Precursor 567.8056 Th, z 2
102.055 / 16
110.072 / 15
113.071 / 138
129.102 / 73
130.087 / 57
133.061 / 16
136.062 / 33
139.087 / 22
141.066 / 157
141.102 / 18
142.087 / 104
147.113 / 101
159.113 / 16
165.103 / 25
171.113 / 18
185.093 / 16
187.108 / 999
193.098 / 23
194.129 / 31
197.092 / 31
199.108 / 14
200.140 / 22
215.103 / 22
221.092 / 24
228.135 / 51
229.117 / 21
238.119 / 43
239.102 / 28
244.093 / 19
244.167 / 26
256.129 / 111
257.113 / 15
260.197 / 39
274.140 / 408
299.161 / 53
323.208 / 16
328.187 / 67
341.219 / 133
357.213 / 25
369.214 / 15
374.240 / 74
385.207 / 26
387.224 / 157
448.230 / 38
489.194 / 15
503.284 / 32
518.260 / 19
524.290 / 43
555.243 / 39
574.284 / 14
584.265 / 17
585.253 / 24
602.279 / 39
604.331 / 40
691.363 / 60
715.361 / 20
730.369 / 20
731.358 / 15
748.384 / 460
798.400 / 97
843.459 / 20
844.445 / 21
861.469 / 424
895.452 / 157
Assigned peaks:
  147.113 y1
  260.197 y2
  374.240 y3
  503.284 y4
  604.331 y5
  691.363 y6
  748.384 y7
  861.469 y8
  524.290 y9 2+
  274.140 b2
  387.224 b3
  129.102 y1-H2O
  130.087 y1-NH3
  357.213 y3-NH3
  730.369 y7-H2O
  731.358 y7-NH3
  843.459 y8-H2O
  844.445 y8-NH3
  256.129 b2-H2O
  257.113 b2-NH3
  369.214 b3-H2O
  171.113 int(IG)
  200.140 int(NL-CO)
  228.135 int(NL)
  244.093 int(EN)
  102.055 immonium E
Top candidate: SK(+58.01)IGSTENLK (moderate, 75%) / something unlisted (very low, 25%)

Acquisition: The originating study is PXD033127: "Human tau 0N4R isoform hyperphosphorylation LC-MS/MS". Species: Homo sapiens. Recorded for this sample: material: recombinant tau 0N4R protein; genotype: wild type tau; treatment: PKA then GSK-3beta phosphorylation. Proteins were cut into peptides with trypsin. The instrument was Q Exactive.